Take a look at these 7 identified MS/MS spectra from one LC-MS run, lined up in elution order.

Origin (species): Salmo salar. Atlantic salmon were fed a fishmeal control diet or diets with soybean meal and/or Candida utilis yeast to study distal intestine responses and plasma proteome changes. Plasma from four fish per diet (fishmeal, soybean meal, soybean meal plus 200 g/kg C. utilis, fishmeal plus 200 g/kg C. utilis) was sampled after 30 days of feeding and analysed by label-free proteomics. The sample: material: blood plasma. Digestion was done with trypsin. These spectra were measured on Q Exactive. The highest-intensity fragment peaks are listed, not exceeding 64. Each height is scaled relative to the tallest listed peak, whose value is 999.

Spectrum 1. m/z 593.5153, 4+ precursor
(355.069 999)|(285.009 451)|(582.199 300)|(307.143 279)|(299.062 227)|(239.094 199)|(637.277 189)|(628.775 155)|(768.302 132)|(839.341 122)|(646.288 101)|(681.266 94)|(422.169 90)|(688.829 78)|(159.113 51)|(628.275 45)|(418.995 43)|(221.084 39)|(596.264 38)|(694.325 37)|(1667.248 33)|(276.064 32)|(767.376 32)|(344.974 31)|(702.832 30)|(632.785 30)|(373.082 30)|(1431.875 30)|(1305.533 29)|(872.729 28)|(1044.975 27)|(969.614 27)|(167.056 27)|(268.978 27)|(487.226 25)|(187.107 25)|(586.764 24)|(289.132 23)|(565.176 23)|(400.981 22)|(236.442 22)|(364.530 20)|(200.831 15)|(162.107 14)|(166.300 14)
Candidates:
  VSDNQGLHHDSTIQASVC[Carbamidomethyl]DC[Carbamidomethyl]K | very likely
PTMs: carbamidomethylation on C18 and carbamidomethylation on C20 | Measured neutral mass: 2370.032 Da
Assigned peaks:
(355.069 999) (none)|(285.009 451) (none)|(582.199 300) (y4)|(307.143 279) (y2)|(299.062 227) (none)|(239.094 199) (none)|(637.277 189) (b12-H2O++)|(628.775 155) (none)|(768.302 132) (y6)|(839.341 122) (y7)|(646.288 101) (b12++)|(681.266 94) (y5)|(422.169 90) (y3)|(688.829 78) (none)|(159.113 51) (a2)|(628.275 45) (none)|(418.995 43) (none)|(221.084 39) (none)|(596.264 38) (none)|(694.325 37) (b13-NH3++)|(1667.248 33) (none)|(276.064 32) (none)|(767.376 32) (none)|(344.974 31) (none)|(702.832 30) (b13++)|(632.785 30) (none)|(373.082 30) (none)|(1431.875 30) (none)|(1305.533 29) (none)|(872.729 28) (none)|(1044.975 27) (none)|(969.614 27) (none)|(167.056 27) (none)|(268.978 27) (none)|(487.226 25) (none)|(187.107 25) (b2)|(586.764 24) (b11-H2O++)|(289.132 23) (y2-H2O)|(565.176 23) (y4-NH3)|(400.981 22) (none)|(236.442 22) (none)|(364.530 20) (none)|(200.831 15) (none)|(162.107 14) (none)|(166.300 14) (none)

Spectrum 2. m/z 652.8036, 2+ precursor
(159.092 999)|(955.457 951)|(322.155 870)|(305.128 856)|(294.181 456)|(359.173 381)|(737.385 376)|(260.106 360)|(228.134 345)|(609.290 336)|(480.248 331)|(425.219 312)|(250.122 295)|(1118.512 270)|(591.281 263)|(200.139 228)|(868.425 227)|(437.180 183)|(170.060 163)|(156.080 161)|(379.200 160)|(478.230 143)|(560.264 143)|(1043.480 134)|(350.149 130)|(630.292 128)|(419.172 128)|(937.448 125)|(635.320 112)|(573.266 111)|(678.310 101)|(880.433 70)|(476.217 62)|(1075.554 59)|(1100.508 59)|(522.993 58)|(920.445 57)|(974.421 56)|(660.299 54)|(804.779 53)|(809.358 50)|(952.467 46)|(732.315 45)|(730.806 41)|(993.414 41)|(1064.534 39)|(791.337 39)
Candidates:
  WYSMKETTMK | near certain
PTMs: none | Measured neutral mass: 1303.593 Da
Assigned peaks:
(159.092 999) (imm W)|(955.457 951) (y8)|(322.155 870) (a2)|(305.128 856) (none)|(294.181 456) (none)|(359.173 381) (none)|(737.385 376) (y6)|(260.106 360) (none)|(228.134 345) (none)|(609.290 336) (y5)|(480.248 331) (y4)|(425.219 312) (none)|(250.122 295) (none)|(1118.512 270) (y9)|(591.281 263) (y5-H2O)|(200.139 228) (none)|(868.425 227) (y7)|(437.180 183) (b3)|(170.060 163) (none)|(156.080 161) (none)|(379.200 160) (y3)|(478.230 143) (y8++)|(560.264 143) (none)|(1043.480 134) (none)|(350.149 130) (b2)|(630.292 128) (none)|(419.172 128) (b3-H2O)|(937.448 125) (y8-H2O)|(635.320 112) (none)|(573.266 111) (none)|(678.310 101) (b5-H2O)|(880.433 70) (none)|(476.217 62) (internal-SMKE)|(1075.554 59) (none)|(1100.508 59) (y9-H2O)|(522.993 58) (none)|(920.445 57) (none)|(974.421 56) (none)|(660.299 54) (none)|(804.779 53) (none)|(809.358 50) (none)|(952.467 46) (none)|(732.315 45) (none)|(730.806 41) (none)|(993.414 41) (none)|(1064.534 39) (none)|(791.337 39) (none)

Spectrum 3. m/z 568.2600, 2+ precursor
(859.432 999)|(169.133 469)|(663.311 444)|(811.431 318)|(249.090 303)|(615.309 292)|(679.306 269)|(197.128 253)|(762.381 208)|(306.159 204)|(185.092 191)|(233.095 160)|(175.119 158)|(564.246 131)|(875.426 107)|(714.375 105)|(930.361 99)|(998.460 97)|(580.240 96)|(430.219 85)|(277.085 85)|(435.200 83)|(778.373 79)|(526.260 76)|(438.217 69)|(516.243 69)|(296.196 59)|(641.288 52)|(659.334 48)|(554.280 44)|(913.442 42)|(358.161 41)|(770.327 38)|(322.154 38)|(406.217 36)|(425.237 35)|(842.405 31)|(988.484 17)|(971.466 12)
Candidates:
  M[Oxidation]EPVVEEMR | near certain
PTMs: oxidation on M1 | Measured neutral mass: 1134.505 Da
Assigned peaks:
(859.432 999) (y7)|(169.133 469) (internal-PV-CO)|(663.311 444) (y5)|(811.431 318) (none)|(249.090 303) (a2)|(615.309 292) (none)|(679.306 269) (none)|(197.128 253) (internal-PV)|(762.381 208) (y6)|(306.159 204) (y2)|(185.092 191) (none)|(233.095 160) (none)|(175.119 158) (y1)|(564.246 131) (y4)|(875.426 107) (none)|(714.375 105) (none)|(930.361 99) (none)|(998.460 97) (none)|(580.240 96) (none)|(430.219 85) (y7++)|(277.085 85) (b2)|(435.200 83) (y3)|(778.373 79) (none)|(526.260 76) (none)|(438.217 69) (none)|(516.243 69) (none)|(296.196 59) (internal-PVV)|(641.288 52) (none)|(659.334 48) (none)|(554.280 44) (internal-PVVEE)|(913.442 42) (none)|(358.161 41) (internal-VEE)|(770.327 38) (none)|(322.154 38) (none)|(406.217 36) (none)|(425.237 35) (internal-EPVV)|(842.405 31) (y7-NH3)|(988.484 17) (y8)|(971.466 12) (none)

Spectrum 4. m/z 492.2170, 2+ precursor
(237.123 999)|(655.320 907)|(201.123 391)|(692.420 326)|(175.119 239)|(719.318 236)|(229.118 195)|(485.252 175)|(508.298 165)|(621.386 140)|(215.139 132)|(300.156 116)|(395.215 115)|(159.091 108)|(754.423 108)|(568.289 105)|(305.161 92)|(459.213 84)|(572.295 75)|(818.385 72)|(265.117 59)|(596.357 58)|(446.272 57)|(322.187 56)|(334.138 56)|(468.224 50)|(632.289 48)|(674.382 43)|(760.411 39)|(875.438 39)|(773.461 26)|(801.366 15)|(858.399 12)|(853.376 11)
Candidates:
  TYSM[Oxidation]YFR | near certain
PTMs: oxidation on M4 | Measured neutral mass: 982.419 Da
Assigned peaks:
(237.123 999) (a2)|(655.320 907) (y5-CH4SO)|(201.123 391) (none)|(692.420 326) (none)|(175.119 239) (y1)|(719.318 236) (y5)|(229.118 195) (none)|(485.252 175) (y3)|(508.298 165) (none)|(621.386 140) (none)|(215.139 132) (none)|(300.156 116) (none)|(395.215 115) (none)|(159.091 108) (none)|(754.423 108) (none)|(568.289 105) (y4-CH4SO)|(305.161 92) (y2-NH3)|(459.213 84) (none)|(572.295 75) (none)|(818.385 72) (y6-CH4SO)|(265.117 59) (b2)|(596.357 58) (none)|(446.272 57) (none)|(322.187 56) (y2)|(334.138 56) (b3-H2O)|(468.224 50) (y3-NH3)|(632.289 48) (y4)|(674.382 43) (none)|(760.411 39) (none)|(875.438 39) (none)|(773.461 26) (none)|(801.366 15) (none)|(858.399 12) (none)|(853.376 11) (none)

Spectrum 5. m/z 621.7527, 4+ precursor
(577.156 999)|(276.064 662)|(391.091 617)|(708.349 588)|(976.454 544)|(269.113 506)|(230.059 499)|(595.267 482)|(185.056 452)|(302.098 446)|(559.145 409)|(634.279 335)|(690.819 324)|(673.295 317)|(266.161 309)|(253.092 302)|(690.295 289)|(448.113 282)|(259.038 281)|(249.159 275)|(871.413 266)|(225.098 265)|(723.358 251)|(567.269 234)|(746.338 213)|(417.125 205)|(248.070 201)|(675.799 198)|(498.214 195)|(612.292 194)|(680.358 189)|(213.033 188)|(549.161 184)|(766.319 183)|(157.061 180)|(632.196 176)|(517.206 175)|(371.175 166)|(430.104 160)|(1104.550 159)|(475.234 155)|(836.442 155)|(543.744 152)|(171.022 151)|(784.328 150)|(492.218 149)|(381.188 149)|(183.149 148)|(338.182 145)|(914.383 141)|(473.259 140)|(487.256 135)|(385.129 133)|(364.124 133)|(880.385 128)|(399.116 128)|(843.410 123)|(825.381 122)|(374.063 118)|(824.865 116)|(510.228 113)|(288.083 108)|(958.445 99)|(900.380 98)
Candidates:
  C[Carbamidomethyl]DDGEMQYEDHKPIC[Carbamidomethyl]SHLYS | very likely
PTMs: carbamidomethylation on C1 and carbamidomethylation on C15 | Measured neutral mass: 2482.982 Da
Assigned peaks:
(577.156 999) (b5)|(276.064 662) (b2)|(391.091 617) (b3)|(708.349 588) (internal-PIC[Carbamidomethyl]SHL)|(976.454 544) (y8)|(269.113 506) (y2)|(230.059 499) (none)|(595.267 482) (internal-PIC[Carbamidomethyl]SH)|(185.056 452) (none)|(302.098 446) (internal-DGE)|(559.145 409) (b5-H2O)|(634.279 335) (none)|(690.819 324) (none)|(673.295 317) (none)|(266.161 309) (none)|(253.092 302) (none)|(690.295 289) (none)|(448.113 282) (b4)|(259.038 281) (none)|(249.159 275) (none)|(871.413 266) (none)|(225.098 265) (none)|(723.358 251) (none)|(567.269 234) (none)|(746.338 213) (none)|(417.125 205) (internal-DDGE)|(248.070 201) (a2)|(675.799 198) (none)|(498.214 195) (internal-IC[Carbamidomethyl]SH)|(612.292 194) (none)|(680.358 189) (none)|(213.033 188) (none)|(549.161 184) (a5)|(766.319 183) (y6)|(157.061 180) (none)|(632.196 176) (none)|(517.206 175) (none)|(371.175 166) (internal-PIC[Carbamidomethyl])|(430.104 160) (b4-H2O)|(1104.550 159) (y9)|(475.234 155) (none)|(836.442 155) (none)|(543.744 152) (none)|(171.022 151) (none)|(784.328 150) (none)|(492.218 149) (none)|(381.188 149) (internal-DHK)|(183.149 148) (none)|(338.182 145) (internal-SHL)|(914.383 141) (none)|(473.259 140) (none)|(487.256 135) (none)|(385.129 133) (internal-C[Carbamidomethyl]SH)|(364.124 133) (none)|(880.385 128) (y14-NH3++)|(399.116 128) (none)|(843.410 123) (none)|(825.381 122) (none)|(374.063 118) (none)|(824.865 116) (y13++)|(510.228 113) (internal-EDHK)|(288.083 108) (internal-DDG)|(958.445 99) (y8-H2O)|(900.380 98) (none)

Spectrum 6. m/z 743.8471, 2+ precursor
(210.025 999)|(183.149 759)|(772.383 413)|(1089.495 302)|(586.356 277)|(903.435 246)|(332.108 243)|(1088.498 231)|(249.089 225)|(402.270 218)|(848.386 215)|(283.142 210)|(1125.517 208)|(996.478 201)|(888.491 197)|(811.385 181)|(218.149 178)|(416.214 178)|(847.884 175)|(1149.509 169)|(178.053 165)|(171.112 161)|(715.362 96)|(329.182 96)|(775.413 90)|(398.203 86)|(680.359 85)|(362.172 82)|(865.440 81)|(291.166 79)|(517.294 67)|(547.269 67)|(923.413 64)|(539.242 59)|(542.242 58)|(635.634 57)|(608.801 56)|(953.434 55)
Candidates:
  M[Oxidation]TIEGQMYDGVVK | very likely
PTMs: oxidation on M1 | Measured neutral mass: 1485.680 Da
Assigned peaks:
(210.025 999) (none)|(183.149 759) (none)|(772.383 413) (none)|(1089.495 302) (none)|(586.356 277) (none)|(903.435 246) (none)|(332.108 243) (none)|(1088.498 231) (none)|(249.089 225) (b2)|(402.270 218) (y4)|(848.386 215) (none)|(283.142 210) (none)|(1125.517 208) (y10)|(996.478 201) (y9)|(888.491 197) (none)|(811.385 181) (none)|(218.149 178) (none)|(416.214 178) (none)|(847.884 175) (none)|(1149.509 169) (none)|(178.053 165) (none)|(171.112 161) (none)|(715.362 96) (none)|(329.182 96) (none)|(775.413 90) (none)|(398.203 86) (none)|(680.359 85) (y6)|(362.172 82) (b3)|(865.440 81) (none)|(291.166 79) (none)|(517.294 67) (y5)|(547.269 67) (none)|(923.413 64) (none)|(539.242 59) (none)|(542.242 58) (none)|(635.634 57) (none)|(608.801 56) (none)|(953.434 55) (none)

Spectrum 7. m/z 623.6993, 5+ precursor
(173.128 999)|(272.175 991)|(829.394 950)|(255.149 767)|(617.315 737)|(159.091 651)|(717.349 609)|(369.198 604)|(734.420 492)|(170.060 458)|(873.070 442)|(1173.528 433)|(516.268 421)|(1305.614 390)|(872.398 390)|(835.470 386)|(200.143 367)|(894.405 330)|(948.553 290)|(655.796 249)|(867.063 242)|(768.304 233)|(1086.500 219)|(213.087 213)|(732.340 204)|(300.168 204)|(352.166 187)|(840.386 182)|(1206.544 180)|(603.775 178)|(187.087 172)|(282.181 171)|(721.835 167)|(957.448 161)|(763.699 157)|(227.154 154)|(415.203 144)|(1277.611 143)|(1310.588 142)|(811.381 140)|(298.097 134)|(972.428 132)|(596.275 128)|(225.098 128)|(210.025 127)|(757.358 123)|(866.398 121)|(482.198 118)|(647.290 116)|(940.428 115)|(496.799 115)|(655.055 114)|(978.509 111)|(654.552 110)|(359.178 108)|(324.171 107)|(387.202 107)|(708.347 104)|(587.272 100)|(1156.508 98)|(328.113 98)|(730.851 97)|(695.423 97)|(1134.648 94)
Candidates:
  WLSLPDDERPYVYAVHSEQPDTFGHR | very likely
PTMs: none | Measured neutral mass: 3113.460 Da
Assigned peaks:
(173.128 999) (none)|(272.175 991) (a2)|(829.394 950) (y7)|(255.149 767) (none)|(617.315 737) (y5)|(159.091 651) (imm W)|(717.349 609) (none)|(369.198 604) (y3)|(734.420 492) (none)|(170.060 458) (none)|(873.070 442) (none)|(1173.528 433) (y10)|(516.268 421) (y4)|(1305.614 390) (none)|(872.398 390) (y22+++)|(835.470 386) (none)|(200.143 367) (none)|(894.405 330) (none)|(948.553 290) (none)|(655.796 249) (y11++)|(867.063 242) (b22+++)|(768.304 233) (none)|(1086.500 219) (y9)|(213.087 213) (internal-PD)|(732.340 204) (y6)|(300.168 204) (b2)|(352.166 187) (y3-NH3)|(840.386 182) (none)|(1206.544 180) (none)|(603.775 178) (none)|(187.087 172) (none)|(282.181 171) (none)|(721.835 167) (none)|(957.448 161) (y8)|(763.699 157) (none)|(227.154 154) (none)|(415.203 144) (y7++)|(1277.611 143) (none)|(1310.588 142) (y11)|(811.381 140) (y7-H2O)|(298.097 134) (none)|(972.428 132) (none)|(596.275 128) (none)|(225.098 128) (internal-HS)|(210.025 127) (none)|(757.358 123) (none)|(866.398 121) (none)|(482.198 118) (internal-HSEQ)|(647.290 116) (y11-NH3++)|(940.428 115) (y8-NH3)|(496.799 115) (none)|(655.055 114) (none)|(978.509 111) (none)|(654.552 110) (none)|(359.178 108) (none)|(324.171 107) (none)|(387.202 107) (b3)|(708.347 104) (none)|(587.272 100) (y10++)|(1156.508 98) (y10-NH3)|(328.113 98) (internal-PDD)|(730.851 97) (none)|(695.423 97) (none)|(1134.648 94) (none)
Probably co-isolated: ISVITPVYSIR/2 at m/z 624.37, with y6 734.420, y7 835.470, y8 948.553, y10 1134.648